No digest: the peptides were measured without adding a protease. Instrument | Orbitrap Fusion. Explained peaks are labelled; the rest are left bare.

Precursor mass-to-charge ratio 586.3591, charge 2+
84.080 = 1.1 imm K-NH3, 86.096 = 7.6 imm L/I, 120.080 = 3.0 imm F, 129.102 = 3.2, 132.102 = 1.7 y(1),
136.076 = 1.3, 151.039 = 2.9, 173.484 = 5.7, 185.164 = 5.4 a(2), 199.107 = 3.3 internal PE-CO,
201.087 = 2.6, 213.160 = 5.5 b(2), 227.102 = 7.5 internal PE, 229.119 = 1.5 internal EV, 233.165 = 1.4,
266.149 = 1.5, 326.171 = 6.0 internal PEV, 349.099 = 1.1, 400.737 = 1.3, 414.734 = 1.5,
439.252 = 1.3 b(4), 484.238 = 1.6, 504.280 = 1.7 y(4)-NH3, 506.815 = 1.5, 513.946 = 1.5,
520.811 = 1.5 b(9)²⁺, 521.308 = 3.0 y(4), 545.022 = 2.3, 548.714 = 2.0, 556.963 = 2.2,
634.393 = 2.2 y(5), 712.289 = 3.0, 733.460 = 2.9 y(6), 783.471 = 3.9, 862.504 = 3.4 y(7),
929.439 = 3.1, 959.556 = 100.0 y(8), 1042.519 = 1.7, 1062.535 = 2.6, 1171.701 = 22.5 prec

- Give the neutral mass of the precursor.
  Subtract 1.00728 from the m/z and multiply the result by 2: 1170.704 Da.

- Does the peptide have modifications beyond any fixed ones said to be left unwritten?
  No, none to report.

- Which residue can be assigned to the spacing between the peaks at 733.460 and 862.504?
  They sit 129.044 apart, and that matches glutamate (E) (residue mass 129.043).

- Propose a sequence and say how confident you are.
  VIPEVIKNFI (99%)

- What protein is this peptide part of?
  Eukaryotic translation initiation factor 3 subunit L (EIF3L, Q9Y262), residues 47 to 56.

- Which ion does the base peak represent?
  mz=959.556; ion=y(8); description=the last 8 residues (PEVIKNFI), charge 1+

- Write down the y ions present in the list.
  y1, y4, y5, y6, y7 and y8.

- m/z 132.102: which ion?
  The peak at m/z 132.102 is the ion y(1), which here means the last residue (I), charge 1+.